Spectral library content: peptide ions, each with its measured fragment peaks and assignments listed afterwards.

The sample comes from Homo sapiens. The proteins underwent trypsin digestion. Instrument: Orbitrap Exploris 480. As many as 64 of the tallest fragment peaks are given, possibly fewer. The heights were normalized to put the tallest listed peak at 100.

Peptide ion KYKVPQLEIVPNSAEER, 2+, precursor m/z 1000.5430
110.07 6
129.10 20
175.12 5 y1
183.15 7
210.16 2
226.12 4 int PQ
228.17 3 int KV
231.12 5
242.19 3
247.14 3
266.12 7
274.16 3 b2-H2O
292.17 12 b2
304.16 4 y2
311.24 2
361.23 4
373.23 3
379.25 3
391.23 10 int YKV
419.23 4
420.26 7 b3
422.21 2
436.23 6
468.24 2 int PQLE
491.33 6 a4
501.32 28 b4-H2O
519.33 24 b4
564.33 4
592.32 6
660.38 3
662.34 2
677.41 9
680.40 3 int PQLEIV
741.38 7 y13++
758.43 3
774.46 3
775.46 7
790.43 3
802.37 18 y7
854.97 5 y15++
862.96 4
871.50 4
880.48 23
901.43 8 y8
944.53 4
970.56 3
972.57 5
983.54 5
992.04 4 prec-NH3++
992.55 8 prec-NH3++ isotope
1014.52 7 y9
1099.63 4
1143.56 10 y10
1198.72 6 b10
1256.65 6 y11
1324.72 48
1384.70 2 y12
1437.80 4
1464.74 3 y13-NH3
1481.76 100 y13
1494.82 18
1580.83 8 y14
1605.86 3
1622.88 9
P(correct): 0.99

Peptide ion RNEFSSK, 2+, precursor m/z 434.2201
101.11 6 imm K
102.05 3 imm E
112.09 5 imm R-NH3
120.08 36 imm F
127.09 5
129.10 100 y1-H2O
130.09 66 y1-NH3
147.08 2
147.11 66 y1
157.11 7
171.11 3
175.12 4
181.10 2
198.12 6
199.11 10
210.95 3
216.13 20 y2-H2O
217.12 2 y2-NH3
226.24 3
234.15 41 y2
244.09 3 int NE
254.13 5 b2-NH3
260.14 3
268.13 4
271.15 7 b2
303.17 3 y3-H2O
308.65 4 b5-H2O++
317.65 3 b5++
321.18 13 y3
341.15 3
355.17 3
372.20 11 a3
383.17 6 b3-NH3
400.19 58 b3
416.21 5
425.21 16 prec-H2O++
425.71 19 prec-NH3++
468.25 6 y4
519.27 12 a4
530.24 4 b4-NH3
547.26 38 b4
564.29 2
589.28 6
590.29 3
599.26 3
604.29 5
606.30 33 a5
616.29 26 b5-H2O
634.30 50 b5
651.32 2
652.31 3
663.32 3
673.30 3
675.32 6
676.31 10
677.32 4
686.29 3
691.31 7
693.33 48 a6
703.32 14 b6-H2O
711.33 4 y6
721.33 40 b6
738.35 10
739.34 22
P(correct): 0.99

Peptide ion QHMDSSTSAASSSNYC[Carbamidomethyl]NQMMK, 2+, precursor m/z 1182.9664
110.07 15 imm H
129.10 13 y1-H2O
130.09 8 y1-NH3
147.11 19 y1
220.12 16
221.10 28
248.11 40 b2-H2O
249.10 100 b2-NH3
266.12 49 b2
278.15 21 y2
379.15 9 b3-H2O
380.14 20 b3-NH3
397.16 27 b3
403.14 10 int C[Carbamidomethyl]NQ
409.19 20 y3
494.18 20 b4-H2O
495.17 48 b4-NH3
520.23 8 y4-NH3
537.25 9 y4
564.18 13
582.20 25 b5-NH3
633.21 13
651.30 13 y5
669.23 9 b6-NH3
734.26 14
752.27 14
769.30 8 b7-H2O
770.28 8 b7-NH3
811.32 30 y6
813.32 10
821.29 13
839.30 16
910.34 22
927.36 13 b9-H2O
928.35 14 b9-NH3
945.36 10 b9
970.37 11 b18-NH3++
974.39 14 y7
998.41 11
999.39 21 b10-NH3
1016.41 11 b10
1068.40 8
1086.42 9
1088.42 13 y8
1119.44 12
1165.47 10
1165.96 22
1174.46 70 prec-NH3++
1175.94 11
1262.49 14 y10
1263.50 19 y10 isotope
1349.53 24 y11
1350.52 31 y11 isotope
1420.57 19 y12
1421.57 26 y12 isotope
1491.61 10 y13
1492.60 16 y13 isotope
1578.63 10 y14
1579.62 18 y14 isotope
1680.68 14
1854.76 10
1969.79 9
1970.75 8
2100.83 9
P(correct): 0.99

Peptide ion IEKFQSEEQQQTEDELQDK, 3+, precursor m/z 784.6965
101.07 64 imm Q
102.05 23 imm E
120.08 15 imm F
129.07 15
129.10 95 y1-H2O
147.11 20 y1
213.09 8
215.14 37 a2
217.08 13 int SE
240.10 32 int EQ-H2O
240.13 14
243.13 31 b2
245.08 10 int ED
257.12 16 int QQ
258.11 10 int EQ
262.14 40 y2
276.13 12 int FQ
346.12 12 int SEE
368.15 11
371.23 9 b3
372.18 14 y3-H2O
373.17 20 y3-NH3
390.20 26 y3
404.23 10 int KFQ
457.15 10
469.31 10
474.18 10 int QSEE
500.29 8 b4-H2O
503.28 31 y4
518.30 21 b4
544.25 14 y9-H2O++
608.28 11 y10-H2O++
614.32 8 y5-H2O
620.31 8
632.32 22 y5
646.36 25 b5
672.31 9 y11-H2O++
713.30 8
730.31 8
731.32 8
733.38 10 b6
747.35 51 y6
749.34 18
858.39 15 y7-H2O
859.38 10 y7-NH3
862.43 15 b7
876.39 52 y7
959.42 8 y8-H2O
973.46 9 b8-H2O
977.44 100 y8
991.47 18 b8
1005.46 8
1006.45 11
1055.49 8 y17++
1070.46 10
1087.49 14 y9-H2O
1088.47 41 y9-NH3
1102.51 8 b9-NH3
1105.50 32 y9
1119.53 17 b9
1198.52 8
1199.51 9
1216.53 22 y10-NH3
1233.57 12 y10
P(correct): 0.99

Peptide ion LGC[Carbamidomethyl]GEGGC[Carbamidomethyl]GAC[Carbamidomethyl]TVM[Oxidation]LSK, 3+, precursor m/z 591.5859
101.07 11
102.05 7 imm E
110.07 9
116.02 24
120.08 11
127.05 8
129.10 24 y1-H2O
130.09 11 y1-NH3
133.04 100 imm C(cam)
136.08 6
143.12 7 a2
147.11 20 y1
171.08 10
171.11 10 b2
173.13 18 int TV-CO
175.12 6
184.07 13
187.07 6 int GE
201.12 8 int TV
218.06 15 int GC[Carbamidomethyl]
231.12 6
234.14 29 y2
246.13 7
275.08 9 int GC[Carbamidomethyl]G
316.13 6
331.14 12 b3
341.63 6
347.10 7 int C[Carbamidomethyl]GE
347.23 19 y3
348.16 8 int TVM[Oxidation]
350.64 30
370.14 5
379.15 16
404.12 8 int GC[Carbamidomethyl]GE
427.71 12 y7++
428.21 5
430.27 16 y4-CH4SO
489.30 12
494.26 30 y4
508.19 6 int C[Carbamidomethyl]TVM[Oxidation]
517.21 15 b5
529.34 11
556.22 6 b6-H2O
574.23 6 b6
593.33 26 y5
603.26 6
613.24 10 b7-H2O
630.38 22 y6-CH4SO
631.25 7 b7
648.28 13
694.38 48 y6
700.27 8
728.37 6
745.39 9
790.41 40 y7-CH4SO
830.29 20 b9-H2O
836.40 8 y7-H2O
837.39 7
848.29 21 b9
854.41 61 y7
861.45 6 y8-CH4SO
918.47 13 y9-CH4SO
925.44 9 y8
982.47 17 y9
P(correct): 0.99